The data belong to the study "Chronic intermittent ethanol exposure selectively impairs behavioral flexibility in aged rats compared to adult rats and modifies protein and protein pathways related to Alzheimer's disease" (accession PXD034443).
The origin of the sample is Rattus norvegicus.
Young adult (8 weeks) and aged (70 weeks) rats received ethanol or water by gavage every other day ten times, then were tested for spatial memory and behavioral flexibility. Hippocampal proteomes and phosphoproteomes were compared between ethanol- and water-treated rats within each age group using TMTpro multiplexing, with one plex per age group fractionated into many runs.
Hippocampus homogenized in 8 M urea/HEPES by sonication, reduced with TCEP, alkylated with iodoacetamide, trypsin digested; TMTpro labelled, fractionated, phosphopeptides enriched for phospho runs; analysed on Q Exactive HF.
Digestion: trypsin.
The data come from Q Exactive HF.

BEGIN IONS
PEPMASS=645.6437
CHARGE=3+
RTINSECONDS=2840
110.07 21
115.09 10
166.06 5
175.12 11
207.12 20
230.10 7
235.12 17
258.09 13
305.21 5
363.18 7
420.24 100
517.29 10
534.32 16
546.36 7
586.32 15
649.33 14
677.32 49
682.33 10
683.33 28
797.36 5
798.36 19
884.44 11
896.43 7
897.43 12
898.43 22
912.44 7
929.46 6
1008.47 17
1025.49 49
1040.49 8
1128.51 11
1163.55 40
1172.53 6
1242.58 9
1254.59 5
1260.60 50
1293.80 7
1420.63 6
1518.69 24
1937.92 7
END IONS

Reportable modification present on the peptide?
Yes, the peptide is modified: a TMTpro tag on the N-terminus, carbamidomethylation on C3 and carbamidomethylation on C9.

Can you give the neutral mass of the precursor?
1933.909 Da, obtained as 3 × (m/z − 1.00728).

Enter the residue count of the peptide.
13 amino acid residues.

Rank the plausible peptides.
(tmtpro)-DPC(cam)PHQVDC(cam)FLSR
Conf.: confident

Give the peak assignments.
110.07,immonium H
175.12,y1
305.21,tag ion
363.18,internal PHQ
420.24,b1
517.29,b2
649.33,a3
677.32,b3
682.33,y5
797.36,y6
896.43,y7

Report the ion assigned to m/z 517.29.
That peak, m/z 517.29, is b2: the first 2 residues (DP), charge 1+.

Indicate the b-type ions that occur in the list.
b1, b2 and b3.

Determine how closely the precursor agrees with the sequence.
We calculate m/z 645.6439, so the error is -0.3 ppm.